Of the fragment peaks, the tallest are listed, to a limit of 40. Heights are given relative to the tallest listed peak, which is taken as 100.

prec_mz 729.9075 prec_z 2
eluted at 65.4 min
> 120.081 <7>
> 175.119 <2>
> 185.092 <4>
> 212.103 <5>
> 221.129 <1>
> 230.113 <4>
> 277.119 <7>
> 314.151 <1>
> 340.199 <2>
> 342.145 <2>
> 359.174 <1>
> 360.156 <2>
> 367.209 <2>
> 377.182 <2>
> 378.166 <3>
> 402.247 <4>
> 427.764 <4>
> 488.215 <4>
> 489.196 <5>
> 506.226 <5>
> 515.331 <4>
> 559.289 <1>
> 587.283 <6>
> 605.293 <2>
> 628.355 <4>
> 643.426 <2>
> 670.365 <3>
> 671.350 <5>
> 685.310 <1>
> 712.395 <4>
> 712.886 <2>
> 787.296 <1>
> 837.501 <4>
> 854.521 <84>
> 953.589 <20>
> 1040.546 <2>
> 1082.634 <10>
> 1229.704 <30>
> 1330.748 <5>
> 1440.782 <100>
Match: QTFEVPNKIINR (0.99)
Calculated monoisotopic mass: 1457.7991 Da | Precursor error: +0.9 ppm | Bond coverage: 9 of 11 | Protein match: Gamma-interferon-inducible protein 16 (IFI16, Q16666) | Residues: 286-297 | Protein's organism: Homo sapiens
Peaks accounted for:
854.521,y7
1229.704,y10
953.589,y8
1082.634,y9
277.119,int(FE)
120.081,Imm-F
587.283,b5-H2O
506.226,b4
489.196,b4-NH3
1330.748,y11
212.103,b2-H2O
427.764,y7²⁺
837.501,y7-NH3
230.113,b2
402.247,y3
515.331,y4
488.215,b4-H2O
378.166,int(TFE)
605.293,b5
340.199,int(PNK)
643.426,y5
175.119,y1
377.182,b3
360.156,b3-NH3
1040.546,b9-NH3
359.174,b3-H2O

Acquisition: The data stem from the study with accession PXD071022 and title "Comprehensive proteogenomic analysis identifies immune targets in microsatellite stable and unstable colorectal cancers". This sample is of Homo sapiens origin. Recorded for this sample: material: primary tumor tissue (colon); clinical group: colorectal adenocarcinoma; extract: HLA class I peptides (W6/32 immunoprecipitation). The peptides were analyzed without enzymatic digestion. Note that the instrument was Orbitrap Ascend.